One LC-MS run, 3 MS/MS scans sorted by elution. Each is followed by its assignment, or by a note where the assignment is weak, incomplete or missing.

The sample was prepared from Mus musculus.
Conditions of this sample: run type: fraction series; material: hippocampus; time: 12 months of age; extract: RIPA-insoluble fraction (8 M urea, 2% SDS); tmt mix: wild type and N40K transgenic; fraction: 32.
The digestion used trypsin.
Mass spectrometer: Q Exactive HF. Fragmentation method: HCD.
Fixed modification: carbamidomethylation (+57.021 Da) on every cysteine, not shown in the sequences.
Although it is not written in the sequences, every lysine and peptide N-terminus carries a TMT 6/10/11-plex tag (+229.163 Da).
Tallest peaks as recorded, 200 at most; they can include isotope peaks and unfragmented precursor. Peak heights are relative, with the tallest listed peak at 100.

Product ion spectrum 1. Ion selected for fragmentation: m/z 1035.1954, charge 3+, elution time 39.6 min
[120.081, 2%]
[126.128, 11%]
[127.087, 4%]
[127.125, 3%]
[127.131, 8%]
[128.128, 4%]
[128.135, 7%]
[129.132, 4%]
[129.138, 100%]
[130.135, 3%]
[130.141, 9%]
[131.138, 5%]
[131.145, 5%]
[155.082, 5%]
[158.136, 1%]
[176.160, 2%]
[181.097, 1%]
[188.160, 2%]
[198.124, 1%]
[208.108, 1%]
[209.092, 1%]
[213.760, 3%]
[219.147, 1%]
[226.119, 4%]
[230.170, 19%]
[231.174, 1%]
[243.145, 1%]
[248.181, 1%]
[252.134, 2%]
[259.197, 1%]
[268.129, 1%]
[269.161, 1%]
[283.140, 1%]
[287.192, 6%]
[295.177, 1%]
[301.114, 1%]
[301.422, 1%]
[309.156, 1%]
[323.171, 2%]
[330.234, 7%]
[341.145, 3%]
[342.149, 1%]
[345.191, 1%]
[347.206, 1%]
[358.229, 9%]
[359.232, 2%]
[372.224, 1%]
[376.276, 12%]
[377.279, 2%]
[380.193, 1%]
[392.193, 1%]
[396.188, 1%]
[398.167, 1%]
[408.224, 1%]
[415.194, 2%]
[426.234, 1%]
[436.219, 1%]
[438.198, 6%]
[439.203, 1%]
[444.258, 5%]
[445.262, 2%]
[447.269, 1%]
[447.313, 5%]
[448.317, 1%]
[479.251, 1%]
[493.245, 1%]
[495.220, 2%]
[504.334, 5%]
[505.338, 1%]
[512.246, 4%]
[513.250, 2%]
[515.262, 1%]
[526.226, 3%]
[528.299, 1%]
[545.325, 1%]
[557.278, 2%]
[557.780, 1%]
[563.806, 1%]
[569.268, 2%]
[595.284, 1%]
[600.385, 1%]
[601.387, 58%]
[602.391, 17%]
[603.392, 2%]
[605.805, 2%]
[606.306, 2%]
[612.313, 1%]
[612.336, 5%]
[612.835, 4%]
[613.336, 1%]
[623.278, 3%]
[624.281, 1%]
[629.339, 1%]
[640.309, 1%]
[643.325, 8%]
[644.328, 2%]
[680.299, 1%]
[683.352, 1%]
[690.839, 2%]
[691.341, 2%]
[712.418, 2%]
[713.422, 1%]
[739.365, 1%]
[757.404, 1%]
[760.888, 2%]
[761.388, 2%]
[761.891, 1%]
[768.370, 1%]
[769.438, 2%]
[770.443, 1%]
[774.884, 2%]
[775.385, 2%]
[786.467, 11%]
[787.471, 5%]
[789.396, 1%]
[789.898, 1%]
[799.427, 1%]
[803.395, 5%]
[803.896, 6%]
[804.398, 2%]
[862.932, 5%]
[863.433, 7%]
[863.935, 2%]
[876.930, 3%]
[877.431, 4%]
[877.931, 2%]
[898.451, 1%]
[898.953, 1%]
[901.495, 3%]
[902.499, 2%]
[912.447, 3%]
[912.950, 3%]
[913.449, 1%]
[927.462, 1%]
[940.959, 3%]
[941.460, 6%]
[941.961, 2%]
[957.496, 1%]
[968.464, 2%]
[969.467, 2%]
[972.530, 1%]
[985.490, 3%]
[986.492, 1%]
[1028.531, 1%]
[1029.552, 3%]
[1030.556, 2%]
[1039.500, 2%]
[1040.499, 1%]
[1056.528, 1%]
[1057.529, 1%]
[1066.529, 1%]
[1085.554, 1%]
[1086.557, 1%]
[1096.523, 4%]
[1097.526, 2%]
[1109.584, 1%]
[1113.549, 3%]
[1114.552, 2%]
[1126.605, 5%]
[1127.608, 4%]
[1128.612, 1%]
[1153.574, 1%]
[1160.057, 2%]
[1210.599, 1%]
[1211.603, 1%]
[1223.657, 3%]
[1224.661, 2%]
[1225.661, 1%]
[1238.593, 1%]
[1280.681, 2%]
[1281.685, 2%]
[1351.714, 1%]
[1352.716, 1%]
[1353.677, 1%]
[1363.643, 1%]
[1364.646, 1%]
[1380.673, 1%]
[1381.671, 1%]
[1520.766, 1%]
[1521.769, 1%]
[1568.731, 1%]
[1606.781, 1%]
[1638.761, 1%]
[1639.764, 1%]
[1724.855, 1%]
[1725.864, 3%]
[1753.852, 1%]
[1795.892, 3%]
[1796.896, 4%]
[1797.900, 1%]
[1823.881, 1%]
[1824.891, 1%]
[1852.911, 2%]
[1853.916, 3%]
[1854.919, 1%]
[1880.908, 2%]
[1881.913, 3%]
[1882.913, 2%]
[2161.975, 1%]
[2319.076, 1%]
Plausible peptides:
* GAP[Oxidation]GDRGEAGPP[Oxidation]GPAGFAGPPGADGQPGAK, 70%
Ions assigned:
120.081	imm F
126.128	reporter ion
127.087	int(GP-CO)
127.125	reporter ion
127.131	reporter ion
128.128	reporter ion
128.135	reporter ion
129.132	reporter ion
129.138	reporter ion
130.135	reporter ion
130.141	reporter ion
131.138	reporter ion
131.145	reporter ion
155.082	int(GP)
198.124	int(QP-CO)
226.119	int(QP)
230.170	cleaved tag
231.174	cleaved tag+i
252.134	int(GPP)
259.197	a1
268.129	int(GPP[Oxidation])
283.140	int(GQP)
287.192	b1
301.114	int(DGQ)
309.156	int(GPPG)
323.171	int(AGPP)
330.234	a2
341.145	int(PGAD)
342.149	int(PGAD)+i
358.229	b2
359.232	b2+i
376.276	y1
377.279	y1+i
396.188	int(P[Oxidation]GPAG)
398.167	int(DGQP)
436.219	int(PP[Oxidation]GPA)
438.198	int(PPGAD)
439.203	int(PPGAD)+i
447.313	y2
448.317	y2+i
493.245	b8²⁺
495.220	int(PPGADG)
504.334	y3
505.338	y3+i
526.226	int(PGADGQ)
528.299	b4
557.278	b10²⁺
557.780	b10²⁺+i
563.806	y10²⁺
601.387	y4
602.391	y4+i
603.392	y4+2i
605.805	b11²⁺
606.306	b11²⁺+i
612.336	y11²⁺
612.835	y11²⁺+i
613.336	y11²⁺+2i
643.325	b5
644.328	b5+i
690.839	b13²⁺
691.341	b13²⁺+i
712.418	y5-NH3
713.422	y5-NH3+i
739.365	b14²⁺
769.438	y6-NH3
770.443	y6-NH3+i
774.884	b15²⁺
775.385	b15²⁺+i
786.467	y6
787.471	y6+i
799.427	b6
803.395	b16²⁺
803.896	b16²⁺+i
804.398	b16²⁺+2i
876.930	b17²⁺
877.431	b17²⁺+i
877.931	b17²⁺+2i
901.495	y7
902.499	y7+i
912.447	b18²⁺
912.950	b18²⁺+i
913.449	b18²⁺+2i
940.959	b19²⁺
941.460	b19²⁺+i
941.961	b19²⁺+2i
957.496	a8
968.464	b8-NH3
969.467	b8-NH3+i
972.530	y8
985.490	b8
986.492	b8+i
1028.531	a9
1029.552	y9
1030.556	y9+i
1039.500	b9-NH3
1040.499	b9-NH3+i
1056.528	b9
1057.529	b9+i
1066.529	b22²⁺
1085.554	a10
1086.557	a10+i
1096.523	b10-NH3
1097.526	b10-NH3+i
1109.584	y10-NH3
1113.549	b10
1114.552	b10+i
1126.605	y10
1127.608	y10+i
1128.612	y10+2i
1210.599	b11
1211.603	b11+i
1223.657	y11
1224.661	y11+i
1225.661	y11+2i
1280.681	y12
1281.685	y12+i
1351.714	y13
1352.716	y13+i
1363.643	b13-NH3
1364.646	b29²⁺
1380.673	b13
1381.671	b13+i
1795.892	a18
1796.896	a18+i
1797.900	a18+2i
1823.881	b18
1824.891	b18+i
1852.911	a19
1853.916	a19+i
1854.919	a19+2i
1880.908	b19
1881.913	b19+i
1882.913	b19+2i

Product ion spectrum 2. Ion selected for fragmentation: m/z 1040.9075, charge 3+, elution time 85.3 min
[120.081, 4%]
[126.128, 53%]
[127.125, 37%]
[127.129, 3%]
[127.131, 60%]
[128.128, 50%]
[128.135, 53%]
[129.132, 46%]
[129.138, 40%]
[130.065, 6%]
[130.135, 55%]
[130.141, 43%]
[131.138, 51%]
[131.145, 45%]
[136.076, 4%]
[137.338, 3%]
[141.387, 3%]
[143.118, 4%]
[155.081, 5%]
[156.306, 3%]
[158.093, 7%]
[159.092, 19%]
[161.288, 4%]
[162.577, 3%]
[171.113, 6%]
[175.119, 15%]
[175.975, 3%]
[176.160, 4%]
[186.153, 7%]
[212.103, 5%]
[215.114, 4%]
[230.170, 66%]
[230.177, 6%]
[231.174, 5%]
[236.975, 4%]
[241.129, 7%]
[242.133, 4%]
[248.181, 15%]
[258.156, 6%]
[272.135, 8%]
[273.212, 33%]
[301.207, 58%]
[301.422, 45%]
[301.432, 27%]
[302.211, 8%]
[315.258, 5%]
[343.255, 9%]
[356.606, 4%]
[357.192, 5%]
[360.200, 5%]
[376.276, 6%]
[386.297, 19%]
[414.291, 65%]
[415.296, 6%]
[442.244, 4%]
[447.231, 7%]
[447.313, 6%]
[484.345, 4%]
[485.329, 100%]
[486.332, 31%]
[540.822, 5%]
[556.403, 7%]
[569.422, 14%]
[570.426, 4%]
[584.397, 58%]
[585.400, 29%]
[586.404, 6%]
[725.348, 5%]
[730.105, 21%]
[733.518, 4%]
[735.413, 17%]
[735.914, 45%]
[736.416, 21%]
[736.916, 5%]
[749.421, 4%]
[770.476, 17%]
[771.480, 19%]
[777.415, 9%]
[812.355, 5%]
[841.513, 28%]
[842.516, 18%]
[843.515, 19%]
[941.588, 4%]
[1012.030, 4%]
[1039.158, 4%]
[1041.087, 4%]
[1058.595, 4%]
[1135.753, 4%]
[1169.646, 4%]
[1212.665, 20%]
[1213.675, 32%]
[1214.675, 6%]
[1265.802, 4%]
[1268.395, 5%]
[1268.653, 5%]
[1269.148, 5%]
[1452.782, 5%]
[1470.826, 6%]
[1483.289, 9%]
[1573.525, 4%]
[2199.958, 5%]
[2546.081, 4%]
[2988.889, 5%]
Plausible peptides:
* ALAVWAVGTPGGPQDTRPGLTAQVVSAGGR via the M+2 peak, 85%
Share of listed intensity explained: 80%
Protein match: tRNA (34-2'-O)-methyltransferase regulator WDR6 (Wdr6, Q99ME2)
Ions assigned:
126.128	reporter ion
127.125	reporter ion
127.129	reporter ion
127.131	reporter ion
128.128	reporter ion
128.135	reporter ion
129.132	reporter ion
129.138	reporter ion
130.135	reporter ion
130.141	reporter ion
131.138	reporter ion
131.145	reporter ion
143.118	int(AV-CO)
155.081	int(PG)
158.093	y1-NH3
159.092	imm W
171.113	int(AV)
175.119	y1
212.103	int(PGG)
215.114	y2-NH3
230.170	cleaved tag
231.174	cleaved tag+i
258.156	int(TR)
272.135	y3-NH3
273.212	a1
301.207	b1
302.211	b1+i
357.192	int(AVW)
360.200	y4
386.297	a2
414.291	b2
415.296	b2+i
447.231	y5
485.329	b3
486.332	b3+i
556.403	a4
584.397	b4
585.400	b4+i
586.404	b4+2i
735.413	y15²⁺
735.914	y15²⁺+i
736.416	y15²⁺+2i
736.916	y15²⁺+3i
770.476	b5
771.480	b5+i
841.513	b6
842.516	b6+i
843.515	b6+2i
1058.595	y11
1212.665	y13
1213.675	y13+i
1214.675	y13+2i
1452.782	y15-NH3

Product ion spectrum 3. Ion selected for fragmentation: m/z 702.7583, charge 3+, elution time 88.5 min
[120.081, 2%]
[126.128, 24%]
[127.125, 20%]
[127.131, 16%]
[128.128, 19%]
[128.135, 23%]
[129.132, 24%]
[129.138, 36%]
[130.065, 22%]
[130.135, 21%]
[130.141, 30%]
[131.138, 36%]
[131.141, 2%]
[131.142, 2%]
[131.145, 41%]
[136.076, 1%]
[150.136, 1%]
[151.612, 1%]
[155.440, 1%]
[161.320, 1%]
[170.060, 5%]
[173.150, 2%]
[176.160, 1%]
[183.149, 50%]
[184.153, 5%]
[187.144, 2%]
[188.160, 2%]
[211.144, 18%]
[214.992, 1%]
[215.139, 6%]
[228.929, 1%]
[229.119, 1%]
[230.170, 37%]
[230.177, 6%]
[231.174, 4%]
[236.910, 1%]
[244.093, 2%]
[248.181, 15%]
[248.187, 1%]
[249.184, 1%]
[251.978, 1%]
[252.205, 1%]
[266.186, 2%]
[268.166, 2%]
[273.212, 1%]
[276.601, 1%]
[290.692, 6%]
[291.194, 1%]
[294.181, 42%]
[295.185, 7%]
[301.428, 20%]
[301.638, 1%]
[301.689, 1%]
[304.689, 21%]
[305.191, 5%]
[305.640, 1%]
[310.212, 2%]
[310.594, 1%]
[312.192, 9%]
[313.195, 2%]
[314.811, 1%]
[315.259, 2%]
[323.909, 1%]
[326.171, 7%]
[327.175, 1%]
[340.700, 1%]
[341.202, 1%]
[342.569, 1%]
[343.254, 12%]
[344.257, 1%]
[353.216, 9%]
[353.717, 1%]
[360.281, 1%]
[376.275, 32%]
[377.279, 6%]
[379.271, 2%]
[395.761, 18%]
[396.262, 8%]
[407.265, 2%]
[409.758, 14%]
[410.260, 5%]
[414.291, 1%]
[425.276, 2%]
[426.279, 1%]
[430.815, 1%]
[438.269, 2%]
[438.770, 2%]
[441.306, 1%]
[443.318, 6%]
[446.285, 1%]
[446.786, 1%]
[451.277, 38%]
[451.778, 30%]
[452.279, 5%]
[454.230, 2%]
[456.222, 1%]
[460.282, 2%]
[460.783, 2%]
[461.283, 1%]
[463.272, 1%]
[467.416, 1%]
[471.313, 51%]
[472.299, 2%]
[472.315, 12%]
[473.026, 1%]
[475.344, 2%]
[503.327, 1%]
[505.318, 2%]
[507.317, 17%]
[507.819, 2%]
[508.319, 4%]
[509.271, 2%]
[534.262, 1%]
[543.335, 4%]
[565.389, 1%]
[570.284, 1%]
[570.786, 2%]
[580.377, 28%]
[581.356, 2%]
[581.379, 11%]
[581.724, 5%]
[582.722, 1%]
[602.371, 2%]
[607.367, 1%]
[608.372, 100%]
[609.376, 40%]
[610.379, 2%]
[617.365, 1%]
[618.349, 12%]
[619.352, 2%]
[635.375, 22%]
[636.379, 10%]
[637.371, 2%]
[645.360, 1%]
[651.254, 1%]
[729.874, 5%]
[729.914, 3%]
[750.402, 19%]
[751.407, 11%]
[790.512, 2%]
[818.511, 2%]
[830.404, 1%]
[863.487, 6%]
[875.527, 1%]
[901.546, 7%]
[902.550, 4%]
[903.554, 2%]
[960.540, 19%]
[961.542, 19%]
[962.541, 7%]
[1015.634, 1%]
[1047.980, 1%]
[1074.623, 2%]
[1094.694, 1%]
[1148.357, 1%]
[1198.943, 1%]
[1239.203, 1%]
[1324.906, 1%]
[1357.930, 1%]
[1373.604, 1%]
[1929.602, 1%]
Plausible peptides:
* LQHPLTILPIDQMK via the M+1 peak, 99%
Share of listed intensity explained: 83%
Protein match: Protein sprouty homolog 4 (Spry4, Q9WTP2)
Ions assigned:
126.128	reporter ion
127.125	reporter ion
127.131	reporter ion
128.128	reporter ion
128.135	reporter ion
129.132	reporter ion
129.138	reporter ion
130.135	reporter ion
130.141	reporter ion
131.138	reporter ion
131.141	reporter ion
131.142	reporter ion
131.145	reporter ion
183.149	int(PL-CO)
184.153	int(PL-CO)+i
187.144	int(LT-CO)
211.144	int(PL)
215.139	int(LT)
229.119	int(ID)
230.170	cleaved tag
231.174	cleaved tag+i
244.093	int(DQ)
294.181	int(PLT-H2O)
295.185	int(PLT-H2O)+i
304.689	b3²⁺
305.191	b3²⁺+i
312.192	int(PLT)
313.195	int(PLT)+i
315.259	a1
326.171	int(PID)
327.175	int(PID)+i
343.254	b1
344.257	b1+i
353.216	b4²⁺
353.717	b4²⁺+i
376.275	y1
377.279	y1+i
409.758	b5²⁺
410.260	b5²⁺+i
425.276	int(PLTI)
426.279	int(PLTI)+i
441.306	int(LTIL)
443.318	a2
451.277	b6-H2O²⁺
451.778	b6-H2O²⁺+i
452.279	b6-H2O²⁺+2i
454.230	int(PIDQ)
460.282	b6²⁺
460.783	b6²⁺+i
461.283	b6²⁺+2i
471.313	b2
472.315	b2+i
507.317	y2
508.319	y2+i
580.377	a3
581.379	a3+i
608.372	b3
609.376	b3+i
610.379	b3+2i
617.365	y3-H2O
618.349	y3-NH3
619.352	y3-NH3+i
635.375	y3
636.379	y3+i
750.402	y4
751.407	y4+i
790.512	a5
818.511	b5
863.487	y5
901.546	b6-H2O
902.550	b6-H2O+i
903.554	b6-H2O+2i
960.540	y6
961.542	y6+i
962.541	y6+2i